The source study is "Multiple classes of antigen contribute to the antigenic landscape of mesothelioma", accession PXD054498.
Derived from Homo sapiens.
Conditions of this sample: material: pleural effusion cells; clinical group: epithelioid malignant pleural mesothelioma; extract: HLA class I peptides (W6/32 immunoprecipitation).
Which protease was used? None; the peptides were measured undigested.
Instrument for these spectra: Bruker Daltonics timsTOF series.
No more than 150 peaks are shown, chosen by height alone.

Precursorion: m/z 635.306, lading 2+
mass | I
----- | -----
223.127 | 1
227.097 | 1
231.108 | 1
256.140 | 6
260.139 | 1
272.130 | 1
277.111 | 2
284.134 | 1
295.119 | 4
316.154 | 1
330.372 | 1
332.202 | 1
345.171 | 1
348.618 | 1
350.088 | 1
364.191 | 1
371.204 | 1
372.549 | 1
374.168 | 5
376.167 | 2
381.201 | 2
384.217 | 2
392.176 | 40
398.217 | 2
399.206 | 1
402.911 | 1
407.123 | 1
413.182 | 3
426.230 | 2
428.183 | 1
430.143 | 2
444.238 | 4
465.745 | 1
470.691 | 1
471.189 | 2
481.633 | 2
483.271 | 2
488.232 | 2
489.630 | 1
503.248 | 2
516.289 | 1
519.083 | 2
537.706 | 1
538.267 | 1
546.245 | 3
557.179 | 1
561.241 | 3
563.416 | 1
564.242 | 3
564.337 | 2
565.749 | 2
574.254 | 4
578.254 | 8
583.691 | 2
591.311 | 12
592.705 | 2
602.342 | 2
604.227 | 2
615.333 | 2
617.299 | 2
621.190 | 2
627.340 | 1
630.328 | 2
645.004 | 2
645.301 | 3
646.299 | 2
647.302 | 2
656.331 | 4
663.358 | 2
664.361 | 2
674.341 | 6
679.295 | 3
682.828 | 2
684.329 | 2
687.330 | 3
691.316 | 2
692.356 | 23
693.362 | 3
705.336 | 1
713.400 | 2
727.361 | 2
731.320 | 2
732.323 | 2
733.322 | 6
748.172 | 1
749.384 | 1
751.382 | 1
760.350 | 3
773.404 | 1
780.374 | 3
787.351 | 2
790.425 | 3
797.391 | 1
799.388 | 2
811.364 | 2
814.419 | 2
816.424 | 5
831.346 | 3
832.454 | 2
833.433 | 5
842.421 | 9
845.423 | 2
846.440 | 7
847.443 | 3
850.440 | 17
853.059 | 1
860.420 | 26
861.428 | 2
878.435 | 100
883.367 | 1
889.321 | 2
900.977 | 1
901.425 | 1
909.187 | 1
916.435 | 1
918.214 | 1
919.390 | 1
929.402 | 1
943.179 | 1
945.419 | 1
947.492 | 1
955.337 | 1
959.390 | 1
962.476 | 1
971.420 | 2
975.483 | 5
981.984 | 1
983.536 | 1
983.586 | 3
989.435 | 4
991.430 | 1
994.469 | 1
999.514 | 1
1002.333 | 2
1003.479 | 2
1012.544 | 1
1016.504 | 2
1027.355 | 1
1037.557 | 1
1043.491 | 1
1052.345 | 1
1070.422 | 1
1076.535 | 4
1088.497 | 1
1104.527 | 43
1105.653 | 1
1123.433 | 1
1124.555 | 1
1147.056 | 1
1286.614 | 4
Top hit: KSVEFTWPEF 99%
Modified residues: none
Intensity explained: 59%
Bonds covered: 6 of 9
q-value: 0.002
Species: Homo sapiens
Neutral mass: 1268.597 Da
Order taken from the database: K1-E4
Interpreted peaks:
295.119: y2 +EF
392.176: y3 +P
578.254: y4 +W
679.295: y5 +T
444.238: b4
591.311: b5 +F
692.356: b6 +T
878.435: b7 +W
975.483: b8 +P
488.232: b8 2+
1104.527: b9 +E
277.111: y2-H2O
374.168: y3-H2O
426.230: b4-H2O
674.341: b6-H2O
860.420: b7-H2O
664.361: a6
850.440: a7
947.492: a8
1076.535: a9
227.097: internal PE
256.140: internal WP-CO
284.134: internal WP
413.182: internal WPE
564.242: internal EFTW
693.362: b6 M+1
861.428: b7-H2O M+1